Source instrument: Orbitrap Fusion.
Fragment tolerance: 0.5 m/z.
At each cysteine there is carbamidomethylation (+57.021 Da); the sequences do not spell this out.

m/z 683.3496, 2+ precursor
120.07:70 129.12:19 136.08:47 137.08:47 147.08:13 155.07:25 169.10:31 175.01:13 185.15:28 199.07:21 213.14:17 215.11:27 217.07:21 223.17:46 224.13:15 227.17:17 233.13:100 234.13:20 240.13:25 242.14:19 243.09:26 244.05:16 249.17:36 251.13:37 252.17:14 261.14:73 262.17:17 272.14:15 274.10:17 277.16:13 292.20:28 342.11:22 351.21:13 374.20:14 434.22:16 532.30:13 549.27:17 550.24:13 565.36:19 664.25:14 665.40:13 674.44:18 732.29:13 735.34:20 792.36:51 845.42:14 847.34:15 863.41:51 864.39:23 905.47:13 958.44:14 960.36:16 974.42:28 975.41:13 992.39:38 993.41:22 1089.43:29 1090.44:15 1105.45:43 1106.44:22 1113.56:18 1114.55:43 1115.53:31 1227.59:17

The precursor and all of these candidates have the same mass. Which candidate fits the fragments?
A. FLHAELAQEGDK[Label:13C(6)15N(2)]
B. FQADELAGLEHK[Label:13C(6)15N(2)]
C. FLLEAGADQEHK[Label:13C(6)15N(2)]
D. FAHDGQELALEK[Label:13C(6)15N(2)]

C: FLLEAGADQEHK[Label:13C(6)15N(2)]. Matches among the b and y ions: 4 for A, 3 for B, 11 for C and 1 for D.

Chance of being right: 0.99
Labelled peaks:
233.13 a2
261.14 b2
863.41 y8
792.36 y7
1105.45 y10
992.39 y9
292.20 y2
974.42 y9-H2O
243.09 b2-H2O
155.07 y1
864.39 y8 13C
993.41 y9 13C
1106.44 y10 13C
735.34 y6
674.44 prec-H2O²⁺
549.27 y4
274.10 y2-H2O
664.25 y5
845.42 y8-H2O
374.20 b3